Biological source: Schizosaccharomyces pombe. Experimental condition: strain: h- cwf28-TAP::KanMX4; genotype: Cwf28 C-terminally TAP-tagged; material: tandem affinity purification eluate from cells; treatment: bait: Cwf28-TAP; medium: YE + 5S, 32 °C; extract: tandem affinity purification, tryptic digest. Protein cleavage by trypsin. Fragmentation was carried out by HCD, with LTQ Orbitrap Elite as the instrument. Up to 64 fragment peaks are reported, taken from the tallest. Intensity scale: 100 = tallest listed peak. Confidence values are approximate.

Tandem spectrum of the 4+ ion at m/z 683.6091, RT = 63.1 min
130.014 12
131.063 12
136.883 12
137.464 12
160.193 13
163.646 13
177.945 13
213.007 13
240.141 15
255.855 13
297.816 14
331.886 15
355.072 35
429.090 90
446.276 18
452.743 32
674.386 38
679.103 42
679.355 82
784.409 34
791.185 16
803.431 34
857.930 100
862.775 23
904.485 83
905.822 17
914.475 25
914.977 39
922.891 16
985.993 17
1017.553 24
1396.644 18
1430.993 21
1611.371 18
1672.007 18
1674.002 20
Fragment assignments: 446.276 is y_3, 452.743 is y_7^2+, 674.386 is y_5, 679.103 is precursor-H2O^4+, 679.355 is precursor-NH3^4+, 784.409 is b_15-H2O^2+, 803.431 is y_6, 857.930 is b_16^2+, 904.485 is y_7, 914.475 is b_17^2+, 914.977 is b_17^2+ iso1, 985.993 is y_18-H2O^2+, 1017.553 is y_8
Possible peptides:
#1 QRPTFLGMGAKPVDSELTELDIWK: possible, 60%
Precursor neutral mass: 2730.407 Da